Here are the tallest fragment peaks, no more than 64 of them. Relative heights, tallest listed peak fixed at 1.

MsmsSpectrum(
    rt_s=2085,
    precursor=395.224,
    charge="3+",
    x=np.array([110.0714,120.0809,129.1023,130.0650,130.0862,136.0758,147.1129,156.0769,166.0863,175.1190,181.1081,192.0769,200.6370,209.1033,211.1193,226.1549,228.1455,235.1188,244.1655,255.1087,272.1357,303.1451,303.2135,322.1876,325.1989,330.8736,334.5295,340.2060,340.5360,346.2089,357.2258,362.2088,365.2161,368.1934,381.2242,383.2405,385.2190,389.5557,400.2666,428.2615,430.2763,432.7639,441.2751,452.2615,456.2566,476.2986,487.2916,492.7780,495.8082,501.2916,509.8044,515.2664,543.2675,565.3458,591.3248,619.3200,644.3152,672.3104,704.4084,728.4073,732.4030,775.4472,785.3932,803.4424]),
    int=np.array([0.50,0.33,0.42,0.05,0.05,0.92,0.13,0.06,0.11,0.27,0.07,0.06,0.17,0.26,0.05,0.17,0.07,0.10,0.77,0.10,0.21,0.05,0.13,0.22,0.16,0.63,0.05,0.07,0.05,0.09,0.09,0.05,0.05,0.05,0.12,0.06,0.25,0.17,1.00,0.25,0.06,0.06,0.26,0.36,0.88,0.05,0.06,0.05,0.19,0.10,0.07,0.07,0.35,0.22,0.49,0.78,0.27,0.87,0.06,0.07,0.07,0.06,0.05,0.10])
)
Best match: DRLAYIAHPK, confident, 99%
Formula: C54H86N16O14; Calculated monoisotopic mass: 1182.6509 Da; Explained intensity: 55%; From protein: Large ribosomal subunit protein eL29 (RPL29, P47914); Taxon: Homo sapiens; Order not shown by the fragments: D1-R2
Peak identities: y1 +K at 147.1129; y2 +P at 244.1655; y3 +H at 381.2242; y4 +A at 452.2615; y5 +I at 565.3458; y6 +Y at 728.4073; b2 +DR at 272.1357; b3 +L at 385.2190; b4 +A at 456.2566; b5 +Y at 619.3200; b6 +I at 732.4030; b7 +A at 803.4424; y1-18 at 129.1023; y1-17 at 130.0862; y2-18 at 226.1549; b2-17 at 255.1087; b3-17 at 368.1934; a3 at 357.2258; a4 at 428.2615; a5 at 591.3248; a6 at 704.4084; a7 at 775.4472; int AH-28 at 181.1081; int AH at 209.1033; int HP at 235.1188; int IAH at 322.1876; imm H at 110.0714; imm Y at 136.0758

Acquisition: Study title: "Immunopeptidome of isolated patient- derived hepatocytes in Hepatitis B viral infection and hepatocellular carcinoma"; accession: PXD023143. The sample was sourced from Homo sapiens. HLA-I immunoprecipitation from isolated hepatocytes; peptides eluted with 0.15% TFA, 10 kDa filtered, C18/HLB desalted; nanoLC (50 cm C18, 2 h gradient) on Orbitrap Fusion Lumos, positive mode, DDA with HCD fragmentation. Conditions of this sample: extract: HLA-I bound peptides (immunoprecipitation). Digestion enzyme: none used. Precursors were fragmented using HCD; instrument: Orbitrap Fusion Lumos.